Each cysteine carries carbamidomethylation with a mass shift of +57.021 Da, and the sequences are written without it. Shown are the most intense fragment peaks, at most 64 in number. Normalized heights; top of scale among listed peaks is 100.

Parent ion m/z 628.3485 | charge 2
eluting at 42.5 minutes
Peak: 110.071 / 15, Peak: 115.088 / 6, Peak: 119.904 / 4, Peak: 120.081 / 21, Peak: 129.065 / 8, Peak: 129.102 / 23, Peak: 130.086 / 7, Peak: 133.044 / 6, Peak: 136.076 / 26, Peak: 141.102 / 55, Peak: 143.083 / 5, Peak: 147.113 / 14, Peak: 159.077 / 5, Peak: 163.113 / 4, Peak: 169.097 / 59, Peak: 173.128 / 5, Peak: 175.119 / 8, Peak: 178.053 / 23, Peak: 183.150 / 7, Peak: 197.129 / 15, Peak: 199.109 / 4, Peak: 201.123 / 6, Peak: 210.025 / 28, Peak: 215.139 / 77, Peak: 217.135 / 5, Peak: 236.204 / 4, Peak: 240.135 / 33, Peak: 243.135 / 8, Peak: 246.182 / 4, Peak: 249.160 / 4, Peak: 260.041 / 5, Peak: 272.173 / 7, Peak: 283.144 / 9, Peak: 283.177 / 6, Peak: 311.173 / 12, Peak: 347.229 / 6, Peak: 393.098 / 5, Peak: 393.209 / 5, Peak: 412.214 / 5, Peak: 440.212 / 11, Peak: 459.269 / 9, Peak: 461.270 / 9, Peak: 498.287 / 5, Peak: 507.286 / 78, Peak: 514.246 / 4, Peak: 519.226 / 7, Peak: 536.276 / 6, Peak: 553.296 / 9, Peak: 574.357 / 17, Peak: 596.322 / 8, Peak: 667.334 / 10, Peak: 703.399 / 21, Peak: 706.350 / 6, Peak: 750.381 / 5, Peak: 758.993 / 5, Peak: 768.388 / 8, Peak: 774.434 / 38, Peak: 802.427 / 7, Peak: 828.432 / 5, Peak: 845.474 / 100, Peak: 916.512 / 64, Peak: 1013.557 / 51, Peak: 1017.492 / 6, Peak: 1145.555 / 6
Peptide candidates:
1) EIPAAAELNTVK 99%
Modified residues: none
Formula: C55H94N14O19
Calculated mass: 1254.6820 Da
Error: +0.4 ppm
Explained intensity: 69%
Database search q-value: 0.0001
Precursor neutral mass: 1254.682 Da
Peak labels: {"147.113": "y1", "246.182": "y2", "347.229": "y3", "461.270": "y4", "574.357": "y5", "703.399": "y6", "774.434": "y7", "845.474": "y8", "916.512": "y9", "1013.557": "y10", "507.286": "y10++", "243.135": "b2", "553.296": "b6", "129.102": "y1-H2O", "130.086": "y1-NH3", "393.209": "b4-H2O", "215.139": "a2", "115.088": "internal AA-CO", "141.102": "internal PA-CO", "143.083": "internal AA", "169.097": "internal PA", "173.128": "internal TV-CO", "201.123": "internal TV", "240.135": "internal PAA", "311.173": "internal PAAA", "440.212": "internal PAAAE"}

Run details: Peptides were produced with trypsin as the protease. The spectra come from Q Exactive, and fragmentation was by HCD.